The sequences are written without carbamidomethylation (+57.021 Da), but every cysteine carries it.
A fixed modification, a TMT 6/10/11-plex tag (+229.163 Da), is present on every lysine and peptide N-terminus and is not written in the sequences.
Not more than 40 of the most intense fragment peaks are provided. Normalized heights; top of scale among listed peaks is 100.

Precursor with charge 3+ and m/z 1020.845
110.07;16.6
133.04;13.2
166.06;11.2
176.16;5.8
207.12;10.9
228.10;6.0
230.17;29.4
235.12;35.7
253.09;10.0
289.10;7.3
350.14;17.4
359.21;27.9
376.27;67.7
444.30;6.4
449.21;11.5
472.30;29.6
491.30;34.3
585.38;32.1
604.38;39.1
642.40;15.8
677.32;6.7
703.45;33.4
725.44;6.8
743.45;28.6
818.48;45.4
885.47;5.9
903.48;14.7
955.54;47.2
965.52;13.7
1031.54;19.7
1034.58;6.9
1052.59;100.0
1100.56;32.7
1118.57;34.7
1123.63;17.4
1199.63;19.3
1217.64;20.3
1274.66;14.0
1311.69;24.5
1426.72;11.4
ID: EILGTCQSVGCTVDGMAPHDVIDK
Estimated confidence: 99%
Next best: none
PTMs: only the fixed ones; Bond coverage: 20 of 23; Neutral mass: 3059.513 Da
Fragment assignments: 376.27 y1, 491.30 y2, 604.38 y3, 703.45 y4, 818.48 y5, 955.54 y6, 1052.59 y7, 1123.63 y8, 1311.69 y10, 1426.72 y11, 359.21 b1, 472.30 b2, 585.38 b3, 642.40 b4, 743.45 b5, 903.48 b6, 1031.54 b7, 1118.57 b8, 1217.64 b9, 1274.66 b10, 1034.58 y7-H2O, 725.44 b5-H2O, 885.47 b6-H2O, 1100.56 b8-H2O, 1199.63 b9-H2O, 444.30 a2, 207.12 int(PH-CO), 235.12 int(PH), 253.09 int(HD), 289.10 int(CQ), 350.14 int(PHD), 449.21 int(PHDV), 677.32 int(PHDVID), 110.07 imm(H), 133.04 imm(C(cam)), 230.17 cleaved tag

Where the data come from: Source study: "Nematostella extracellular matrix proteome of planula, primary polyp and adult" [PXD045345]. Sample organism: Nematostella vectensis. Sample details: material: decellularized mesoglea (extracellular matrix). Enzyme used for proteolysis: trypsin. Data acquired on Q Exactive.